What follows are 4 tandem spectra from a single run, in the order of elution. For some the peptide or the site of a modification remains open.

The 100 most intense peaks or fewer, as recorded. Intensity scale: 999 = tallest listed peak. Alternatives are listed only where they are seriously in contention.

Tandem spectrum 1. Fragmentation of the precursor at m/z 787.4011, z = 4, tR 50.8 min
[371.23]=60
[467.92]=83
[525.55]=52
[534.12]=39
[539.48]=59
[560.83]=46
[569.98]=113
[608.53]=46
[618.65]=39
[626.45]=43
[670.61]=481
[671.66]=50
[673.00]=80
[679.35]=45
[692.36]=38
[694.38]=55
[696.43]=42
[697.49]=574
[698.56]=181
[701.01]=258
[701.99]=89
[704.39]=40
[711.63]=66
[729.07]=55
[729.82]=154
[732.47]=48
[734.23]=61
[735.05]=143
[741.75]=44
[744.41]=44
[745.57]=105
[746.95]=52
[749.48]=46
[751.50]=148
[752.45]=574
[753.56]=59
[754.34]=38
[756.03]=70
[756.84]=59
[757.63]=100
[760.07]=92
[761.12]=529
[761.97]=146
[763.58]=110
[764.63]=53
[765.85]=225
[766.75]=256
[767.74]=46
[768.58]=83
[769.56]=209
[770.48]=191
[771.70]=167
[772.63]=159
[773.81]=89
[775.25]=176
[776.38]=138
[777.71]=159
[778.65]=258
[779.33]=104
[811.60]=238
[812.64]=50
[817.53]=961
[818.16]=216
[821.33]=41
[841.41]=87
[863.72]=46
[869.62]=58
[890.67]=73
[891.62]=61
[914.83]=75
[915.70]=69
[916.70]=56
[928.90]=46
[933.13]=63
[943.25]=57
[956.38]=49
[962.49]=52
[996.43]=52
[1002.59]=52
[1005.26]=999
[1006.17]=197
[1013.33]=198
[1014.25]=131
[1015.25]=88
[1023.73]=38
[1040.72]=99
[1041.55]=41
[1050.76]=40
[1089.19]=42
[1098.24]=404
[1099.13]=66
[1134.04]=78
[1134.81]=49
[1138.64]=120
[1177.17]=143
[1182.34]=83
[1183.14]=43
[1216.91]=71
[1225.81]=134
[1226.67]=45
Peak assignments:
y17 2+: 1005.26
y14 2+: 817.53
b6: 697.49
b21 3+: 761.12
y17 3+: 670.61
y19 2+: 1098.24
b6 iso1: 698.56
y21 2+: 1177.17
y22 2+: 1225.81
b11: 1138.64
b11 2+: 569.98
b14 2+: 757.63
y18 2+: 1040.72
y23 3+: 841.41
b5: 626.45
Proposed peptide: [+57.0215]-RVIISAPSADAPMFVMGVNHEKYDNSLK (65%)

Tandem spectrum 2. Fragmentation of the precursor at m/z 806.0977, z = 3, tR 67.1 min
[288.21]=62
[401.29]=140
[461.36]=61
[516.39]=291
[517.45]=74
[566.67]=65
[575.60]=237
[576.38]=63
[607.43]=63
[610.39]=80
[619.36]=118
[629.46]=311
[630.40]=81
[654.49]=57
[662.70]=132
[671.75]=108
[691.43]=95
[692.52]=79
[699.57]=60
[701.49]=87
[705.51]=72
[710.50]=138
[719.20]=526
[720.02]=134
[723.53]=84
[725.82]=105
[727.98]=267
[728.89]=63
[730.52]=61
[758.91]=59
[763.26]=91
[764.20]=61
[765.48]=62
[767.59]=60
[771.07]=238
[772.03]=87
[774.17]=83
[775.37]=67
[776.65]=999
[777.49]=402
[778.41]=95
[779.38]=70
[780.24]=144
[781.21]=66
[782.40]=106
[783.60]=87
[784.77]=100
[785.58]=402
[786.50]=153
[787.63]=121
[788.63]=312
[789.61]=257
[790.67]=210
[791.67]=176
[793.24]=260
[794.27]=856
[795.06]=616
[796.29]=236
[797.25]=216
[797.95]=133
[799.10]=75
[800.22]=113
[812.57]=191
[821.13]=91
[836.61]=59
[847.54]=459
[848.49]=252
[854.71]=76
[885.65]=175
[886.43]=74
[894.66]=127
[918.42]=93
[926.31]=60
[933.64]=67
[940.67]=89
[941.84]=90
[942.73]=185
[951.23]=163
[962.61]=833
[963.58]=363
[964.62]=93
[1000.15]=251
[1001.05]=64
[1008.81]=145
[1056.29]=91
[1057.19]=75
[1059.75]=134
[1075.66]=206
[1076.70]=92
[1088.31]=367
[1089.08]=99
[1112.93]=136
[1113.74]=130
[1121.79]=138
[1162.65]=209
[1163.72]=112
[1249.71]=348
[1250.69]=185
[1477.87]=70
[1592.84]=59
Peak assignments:
y6: 776.65
y8: 962.61
b14-H2O 2+: 719.20
y7: 847.54
b15 2+: 785.58
y6 iso1: 777.49
y20 2+: 1088.31
y8 iso1: 963.58
y11: 1249.71
y5: 629.46
y4: 516.39
b14 2+: 727.98
y7 iso1: 848.49
b11-H2O 2+: 575.60
y10: 1162.65
y9: 1075.66
y11 iso1: 1250.69
b17-H2O 2+: 885.65
b18 2+: 951.23
b19 2+: 1008.81
y3: 401.29
b21 2+: 1121.79
y19 2+: 1059.75
b17 2+: 894.66
precursor-H2O 3+: 800.22
y10 iso1: 1163.72
y20 3+: 725.82
b7-H2O: 691.43
y16 2+: 918.42
y9 iso1: 1076.70
b20-H2O 2+: 1056.29
b16 2+: 821.13
y5 iso1: 630.40
y15 2+: 854.71
y4 iso1: 517.45
y13: 1477.87
y2: 288.21
y13-H2O 2+: 730.52
y14: 1592.84
Proposed peptide: QLGPGKKN[+0.9840]DEVSSLDAFLDLIR (90%)
From protein: Excitatory amino acid transporter 2 (Slc1a2, P43006); Residues whose order the peaks leave open: Q1-L2, P4-K6, E10-V11

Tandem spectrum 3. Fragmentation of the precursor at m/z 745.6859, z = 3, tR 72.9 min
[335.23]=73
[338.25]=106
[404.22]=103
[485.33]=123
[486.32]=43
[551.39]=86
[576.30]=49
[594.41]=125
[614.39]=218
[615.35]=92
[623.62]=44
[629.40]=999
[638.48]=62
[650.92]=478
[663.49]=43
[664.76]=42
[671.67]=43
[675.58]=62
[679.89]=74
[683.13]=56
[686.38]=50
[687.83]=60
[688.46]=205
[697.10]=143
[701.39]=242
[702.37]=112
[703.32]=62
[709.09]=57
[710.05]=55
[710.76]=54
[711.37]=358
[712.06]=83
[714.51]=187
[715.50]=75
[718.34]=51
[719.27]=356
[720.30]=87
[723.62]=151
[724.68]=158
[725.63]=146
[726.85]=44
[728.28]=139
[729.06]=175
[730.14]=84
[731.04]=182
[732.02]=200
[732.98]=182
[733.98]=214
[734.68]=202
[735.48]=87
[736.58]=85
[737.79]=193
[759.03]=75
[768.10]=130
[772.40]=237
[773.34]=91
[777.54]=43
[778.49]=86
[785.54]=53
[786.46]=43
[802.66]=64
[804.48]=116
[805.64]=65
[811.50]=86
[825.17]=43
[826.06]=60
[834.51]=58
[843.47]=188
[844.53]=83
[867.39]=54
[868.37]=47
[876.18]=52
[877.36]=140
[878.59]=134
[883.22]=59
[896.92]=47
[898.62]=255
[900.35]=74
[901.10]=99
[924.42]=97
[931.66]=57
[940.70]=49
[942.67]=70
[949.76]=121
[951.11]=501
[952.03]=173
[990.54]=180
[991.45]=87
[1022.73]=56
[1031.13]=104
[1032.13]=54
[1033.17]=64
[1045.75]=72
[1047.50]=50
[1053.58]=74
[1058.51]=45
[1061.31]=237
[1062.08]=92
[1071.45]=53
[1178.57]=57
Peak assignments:
y17 2+: 951.11
y5: 701.39
y6: 772.40
y19 2+: 1061.31
y4: 614.39
y7: 843.47
b9: 990.54
b14-H2O 2+: 723.62
b13 2+: 697.10
b8: 877.36
b15 2+: 768.10
y3: 485.33
b18 2+: 949.76
y5 iso1: 702.37
y2: 338.25
b19 2+: 1031.13
y4 iso1: 615.35
y6 iso1: 773.34
b9 iso1: 991.45
b5: 551.39
b16 2+: 811.50
y7 iso1: 844.53
y12 2+: 679.89
b3: 335.23
b11: 1178.57
b10: 1047.50
y3 iso1: 486.32
Proposed peptide: [+43.0058]-AGYTDQVVIGMDVAASEFYR (80%)

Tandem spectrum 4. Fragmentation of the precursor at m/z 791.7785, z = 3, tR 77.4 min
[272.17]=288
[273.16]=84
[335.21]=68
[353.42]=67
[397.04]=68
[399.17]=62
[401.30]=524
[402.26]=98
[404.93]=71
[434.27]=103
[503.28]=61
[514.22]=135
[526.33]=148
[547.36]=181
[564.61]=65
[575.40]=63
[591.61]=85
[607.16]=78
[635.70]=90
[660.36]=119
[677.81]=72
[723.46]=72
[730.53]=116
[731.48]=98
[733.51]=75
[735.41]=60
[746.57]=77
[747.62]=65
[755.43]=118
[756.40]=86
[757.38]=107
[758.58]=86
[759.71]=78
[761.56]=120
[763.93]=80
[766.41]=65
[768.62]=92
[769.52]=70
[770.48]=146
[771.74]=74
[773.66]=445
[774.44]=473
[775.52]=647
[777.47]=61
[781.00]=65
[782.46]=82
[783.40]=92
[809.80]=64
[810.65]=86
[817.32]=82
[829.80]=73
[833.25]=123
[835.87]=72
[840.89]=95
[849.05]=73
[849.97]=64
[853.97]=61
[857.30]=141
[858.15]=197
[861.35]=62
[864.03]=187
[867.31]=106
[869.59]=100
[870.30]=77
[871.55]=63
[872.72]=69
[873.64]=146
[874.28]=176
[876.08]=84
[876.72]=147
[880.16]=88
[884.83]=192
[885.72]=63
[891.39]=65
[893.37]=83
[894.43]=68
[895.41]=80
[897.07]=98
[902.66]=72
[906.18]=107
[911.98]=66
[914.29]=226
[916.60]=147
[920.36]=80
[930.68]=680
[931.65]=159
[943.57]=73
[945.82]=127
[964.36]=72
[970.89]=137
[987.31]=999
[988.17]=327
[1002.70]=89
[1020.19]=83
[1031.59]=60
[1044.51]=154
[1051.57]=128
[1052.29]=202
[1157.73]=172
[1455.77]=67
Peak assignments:
b17 2+: 987.31
b16 2+: 930.68
b6: 775.52
y3: 401.30
y2: 272.17
y16 2+: 914.29
b4: 547.36
b15 2+: 874.28
b10: 1157.73
b9: 1044.51
y17 2+: 970.89
y4: 514.22
b18 2+: 1051.57
b5: 660.36
y6: 755.43
b6-H2O: 757.38
b3: 434.27
y3 iso1: 402.26
y18 2+: 1020.19
y13 2+: 771.74
b2: 335.21
b13: 1455.77
y8: 1031.59
Proposed peptide: [+43.0058]-YQVLLDGLVLQGLYQLLEPR (90%)
From protein: V-type proton ATPase subunit E 1 (Atp6v1e1, P50518); Residues whose order the peaks leave open: Y1-Q2, L8-V9, Q11-G12, P19-R20

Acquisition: Species: Mus musculus. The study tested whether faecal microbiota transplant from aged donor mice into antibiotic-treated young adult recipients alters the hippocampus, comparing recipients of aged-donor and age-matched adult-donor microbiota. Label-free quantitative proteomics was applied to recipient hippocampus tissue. For digestion, trypsin was used. How were the spectra acquired? On Orbitrap Fusion ETD, using CID. Fragment tolerance: 0.5 m/z.